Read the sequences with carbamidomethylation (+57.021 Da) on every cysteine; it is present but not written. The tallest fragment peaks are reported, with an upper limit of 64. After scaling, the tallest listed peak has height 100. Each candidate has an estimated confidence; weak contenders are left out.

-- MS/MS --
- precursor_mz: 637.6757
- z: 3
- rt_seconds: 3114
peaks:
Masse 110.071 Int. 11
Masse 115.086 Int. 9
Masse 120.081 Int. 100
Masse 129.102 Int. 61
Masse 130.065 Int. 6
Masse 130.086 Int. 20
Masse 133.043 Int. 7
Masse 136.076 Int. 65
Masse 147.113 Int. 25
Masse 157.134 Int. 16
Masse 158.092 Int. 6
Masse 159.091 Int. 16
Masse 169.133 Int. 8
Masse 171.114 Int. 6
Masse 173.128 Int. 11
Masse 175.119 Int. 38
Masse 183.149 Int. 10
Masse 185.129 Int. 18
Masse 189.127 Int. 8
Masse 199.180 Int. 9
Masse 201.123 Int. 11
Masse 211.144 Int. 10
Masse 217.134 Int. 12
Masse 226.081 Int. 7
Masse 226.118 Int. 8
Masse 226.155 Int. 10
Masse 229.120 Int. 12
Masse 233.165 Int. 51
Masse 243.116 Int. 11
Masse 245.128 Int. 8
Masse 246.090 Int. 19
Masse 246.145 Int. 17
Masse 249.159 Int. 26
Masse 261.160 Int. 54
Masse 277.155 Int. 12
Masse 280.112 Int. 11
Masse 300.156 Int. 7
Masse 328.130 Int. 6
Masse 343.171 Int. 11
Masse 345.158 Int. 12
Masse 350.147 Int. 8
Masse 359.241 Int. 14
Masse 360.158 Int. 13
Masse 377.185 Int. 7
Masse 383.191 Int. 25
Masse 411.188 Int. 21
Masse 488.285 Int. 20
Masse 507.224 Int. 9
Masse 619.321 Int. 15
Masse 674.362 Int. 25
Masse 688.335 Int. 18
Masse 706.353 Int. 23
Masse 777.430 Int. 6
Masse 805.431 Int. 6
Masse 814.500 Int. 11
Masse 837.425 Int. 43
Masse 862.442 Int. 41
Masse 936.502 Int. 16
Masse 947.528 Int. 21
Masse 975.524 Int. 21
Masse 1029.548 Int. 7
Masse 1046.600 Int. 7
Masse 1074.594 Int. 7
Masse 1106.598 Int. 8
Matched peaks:
Imm-Y: 136.076
y1-NH3: 158.092
Imm-W: 159.091
y1: 175.119
internal ADI: 300.156
b3: 343.171
y3: 359.241
y4: 488.285
b5: 619.321
y5: 674.362
b6-H2O: 688.335
b6: 706.353
y6: 837.425
b8: 862.442
y7: 936.502
a9: 947.528
b9: 975.524
a10: 1046.600
b10: 1074.594
y9: 1106.598
Best match: RADIYSVGLVYWEIAR, 99%
Modified residues: none
Precursor error: +0.1 ppm
Explained intensity: 36%
Precursor neutral mass: 1910.005 Da

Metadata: Fragmentation was carried out by HCD. No biological sample was used; the peptides were synthesised.